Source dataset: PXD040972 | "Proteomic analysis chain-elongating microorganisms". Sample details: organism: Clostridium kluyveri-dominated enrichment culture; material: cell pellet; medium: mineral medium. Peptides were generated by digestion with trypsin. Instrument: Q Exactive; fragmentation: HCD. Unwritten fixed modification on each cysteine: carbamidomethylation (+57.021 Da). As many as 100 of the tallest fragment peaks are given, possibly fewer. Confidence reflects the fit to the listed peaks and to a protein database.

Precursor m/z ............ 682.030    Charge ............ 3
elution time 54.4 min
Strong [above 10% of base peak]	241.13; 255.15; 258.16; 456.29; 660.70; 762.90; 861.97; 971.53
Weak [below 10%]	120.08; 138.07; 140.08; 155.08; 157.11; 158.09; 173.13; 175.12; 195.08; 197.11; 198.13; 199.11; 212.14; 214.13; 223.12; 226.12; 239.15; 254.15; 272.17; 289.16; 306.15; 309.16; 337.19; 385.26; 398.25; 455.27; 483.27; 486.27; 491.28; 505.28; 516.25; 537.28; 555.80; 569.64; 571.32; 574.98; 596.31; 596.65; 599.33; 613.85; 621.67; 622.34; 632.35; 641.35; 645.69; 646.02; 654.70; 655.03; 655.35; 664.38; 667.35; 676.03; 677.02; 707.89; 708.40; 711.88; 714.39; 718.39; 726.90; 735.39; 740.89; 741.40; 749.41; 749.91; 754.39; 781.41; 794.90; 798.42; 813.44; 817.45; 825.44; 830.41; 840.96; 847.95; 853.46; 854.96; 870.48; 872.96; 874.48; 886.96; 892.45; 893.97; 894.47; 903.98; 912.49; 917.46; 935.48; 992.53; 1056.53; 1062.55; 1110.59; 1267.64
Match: TRPQM[Oxidation]STVRPGVFN[Deamidated]ALPR
Certainty: 99%
Alternative assignments: none close
PTMs: oxidation on M5 and deamidation on N14
Molecular formula: C88H146N28O26S
Cleavages seen: 15 of 17
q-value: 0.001
Labelled peaks:
120.08,immonium F
155.08,int(PG)
157.11,y1-H2O
158.09,y1-NH3
175.12,y1
198.13,int(PQ-CO)
226.12,int(PQ)
241.13,b2-NH3
255.15,y2-NH3
258.16,b2
272.17,y2
385.26,y3
455.27,a4
456.29,y4
483.27,b4
486.27,y9 2+
516.25,int(PGVFN[Deamidated])
537.28,b9 2+
555.80,y10-NH3 2+
571.32,y5
596.31,y16 3+
596.65,y16 3+ M+1
613.85,y11 2+
660.70,p-CH4SO 3+
664.38,y12 2+
676.03,p-H2O 3+
707.89,y13 2+
708.40,y13 2+ M+1
718.39,y6
749.41,y14-CH4SO 2+
749.91,y14-CH4SO 2+ M+1
754.39,b7-CH4SO
781.41,y14 2+
794.90,b14 2+
817.45,y7
830.41,b15 2+
853.46,b8-CH4SO
861.97,y16-CH4SO 2+
874.48,y8
886.96,b16 2+
893.97,y16 2+
894.47,y16 2+ M+1
917.46,b8
935.48,b17 2+
971.53,y9
1056.53,b9-NH3